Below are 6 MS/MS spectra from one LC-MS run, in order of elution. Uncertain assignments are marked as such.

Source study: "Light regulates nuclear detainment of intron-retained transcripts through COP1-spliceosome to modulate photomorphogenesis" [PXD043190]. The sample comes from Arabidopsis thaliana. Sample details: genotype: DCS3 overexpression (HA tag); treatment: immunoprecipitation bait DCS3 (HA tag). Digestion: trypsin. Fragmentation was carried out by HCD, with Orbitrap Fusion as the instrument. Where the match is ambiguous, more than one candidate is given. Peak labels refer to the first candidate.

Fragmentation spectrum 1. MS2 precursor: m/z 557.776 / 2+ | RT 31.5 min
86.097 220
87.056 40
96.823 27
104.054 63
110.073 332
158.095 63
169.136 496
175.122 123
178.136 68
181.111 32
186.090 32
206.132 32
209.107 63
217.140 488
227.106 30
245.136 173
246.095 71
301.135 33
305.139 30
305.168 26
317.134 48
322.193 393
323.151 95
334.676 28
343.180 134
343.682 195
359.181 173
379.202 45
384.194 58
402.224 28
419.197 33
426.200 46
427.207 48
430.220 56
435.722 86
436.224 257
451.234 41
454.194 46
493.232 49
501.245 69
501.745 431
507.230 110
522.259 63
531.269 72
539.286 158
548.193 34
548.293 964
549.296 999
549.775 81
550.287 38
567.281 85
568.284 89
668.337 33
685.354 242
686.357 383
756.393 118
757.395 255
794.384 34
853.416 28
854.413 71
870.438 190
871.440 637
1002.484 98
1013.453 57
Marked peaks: none made
Putative peptide: no reliable match

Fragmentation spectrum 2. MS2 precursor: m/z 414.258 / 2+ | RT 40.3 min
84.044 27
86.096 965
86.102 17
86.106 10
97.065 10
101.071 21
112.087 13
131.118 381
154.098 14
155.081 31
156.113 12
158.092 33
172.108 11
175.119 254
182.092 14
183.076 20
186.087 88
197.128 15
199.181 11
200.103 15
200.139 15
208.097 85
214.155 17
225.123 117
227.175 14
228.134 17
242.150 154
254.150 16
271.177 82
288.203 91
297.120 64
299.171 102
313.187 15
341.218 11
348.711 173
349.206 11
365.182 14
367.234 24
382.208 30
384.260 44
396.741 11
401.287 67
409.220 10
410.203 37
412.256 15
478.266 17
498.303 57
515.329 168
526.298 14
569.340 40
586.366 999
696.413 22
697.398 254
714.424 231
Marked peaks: [(175.119, "y1"), (288.203, "y2"), (401.287, "y3"), (515.329, "y4"), (586.366, "y5"), (242.150, "b3"), (313.187, "b4"), (158.092, "y1-NH3"), (271.177, "y2-NH3"), (384.260, "y3-NH3"), (498.303, "y4-NH3"), (569.340, "y5-NH3"), (409.220, "b5-H2O"), (410.203, "b5-NH3"), (101.071, "a2"), (214.155, "a3"), (186.087, "internal-AN"), (199.181, "internal-LL-CO"), (200.139, "internal-NL-CO"), (227.175, "internal-LL"), (228.134, "internal-NL"), (299.171, "internal-LAN"), (341.218, "internal-NLL"), (412.256, "internal-LANL"), (86.096, "imm L/I"), (112.087, "imm R-NH3")]
Putative peptide: AGLANLLR, probability 90%

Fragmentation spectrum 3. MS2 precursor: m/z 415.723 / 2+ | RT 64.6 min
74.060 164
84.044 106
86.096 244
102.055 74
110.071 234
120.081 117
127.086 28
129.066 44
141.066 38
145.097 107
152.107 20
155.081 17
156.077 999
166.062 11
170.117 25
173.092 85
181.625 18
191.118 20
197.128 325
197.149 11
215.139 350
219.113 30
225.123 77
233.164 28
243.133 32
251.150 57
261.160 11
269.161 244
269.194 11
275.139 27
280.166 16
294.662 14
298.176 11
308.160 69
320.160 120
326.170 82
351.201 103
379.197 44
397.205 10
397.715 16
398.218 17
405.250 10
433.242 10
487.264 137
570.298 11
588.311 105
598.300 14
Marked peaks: none made
Putative peptide: not identified

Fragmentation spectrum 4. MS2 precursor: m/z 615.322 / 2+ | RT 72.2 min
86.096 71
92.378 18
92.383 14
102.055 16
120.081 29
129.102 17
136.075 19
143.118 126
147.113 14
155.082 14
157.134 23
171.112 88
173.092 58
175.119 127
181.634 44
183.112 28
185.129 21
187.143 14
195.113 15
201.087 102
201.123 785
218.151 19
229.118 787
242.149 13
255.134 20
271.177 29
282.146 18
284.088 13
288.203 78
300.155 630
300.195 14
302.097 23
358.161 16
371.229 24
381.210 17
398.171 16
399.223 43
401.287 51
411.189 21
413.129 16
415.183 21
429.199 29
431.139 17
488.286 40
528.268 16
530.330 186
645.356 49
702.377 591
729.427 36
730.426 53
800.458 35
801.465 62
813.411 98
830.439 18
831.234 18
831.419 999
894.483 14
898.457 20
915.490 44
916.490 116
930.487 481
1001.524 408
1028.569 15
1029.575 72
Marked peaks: none made
Putative peptide: none found

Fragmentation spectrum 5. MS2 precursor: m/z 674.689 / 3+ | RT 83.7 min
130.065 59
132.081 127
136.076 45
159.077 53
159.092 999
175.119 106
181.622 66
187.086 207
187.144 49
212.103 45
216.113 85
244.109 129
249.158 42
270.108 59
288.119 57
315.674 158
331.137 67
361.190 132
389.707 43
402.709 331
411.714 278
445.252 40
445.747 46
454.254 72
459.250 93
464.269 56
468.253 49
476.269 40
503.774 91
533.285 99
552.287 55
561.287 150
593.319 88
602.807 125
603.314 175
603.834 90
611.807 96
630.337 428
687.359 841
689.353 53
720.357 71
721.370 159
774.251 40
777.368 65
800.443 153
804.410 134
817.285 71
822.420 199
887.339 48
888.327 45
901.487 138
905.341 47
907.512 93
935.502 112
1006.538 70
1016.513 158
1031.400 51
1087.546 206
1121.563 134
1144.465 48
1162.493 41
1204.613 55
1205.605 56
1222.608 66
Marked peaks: none made
Putative peptide: unassigned

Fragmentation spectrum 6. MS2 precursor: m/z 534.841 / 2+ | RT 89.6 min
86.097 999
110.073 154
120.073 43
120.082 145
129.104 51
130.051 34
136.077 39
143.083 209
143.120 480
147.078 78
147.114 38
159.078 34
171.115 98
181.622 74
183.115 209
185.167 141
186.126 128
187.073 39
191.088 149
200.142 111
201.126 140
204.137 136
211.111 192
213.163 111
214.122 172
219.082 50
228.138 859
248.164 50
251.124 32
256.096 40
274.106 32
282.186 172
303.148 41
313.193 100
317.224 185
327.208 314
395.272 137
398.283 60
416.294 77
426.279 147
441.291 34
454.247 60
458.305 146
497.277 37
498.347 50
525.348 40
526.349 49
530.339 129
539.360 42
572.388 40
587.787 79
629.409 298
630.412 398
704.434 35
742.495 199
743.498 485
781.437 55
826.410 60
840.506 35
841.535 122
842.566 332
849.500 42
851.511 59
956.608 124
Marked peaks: none made
Putative peptide: unknown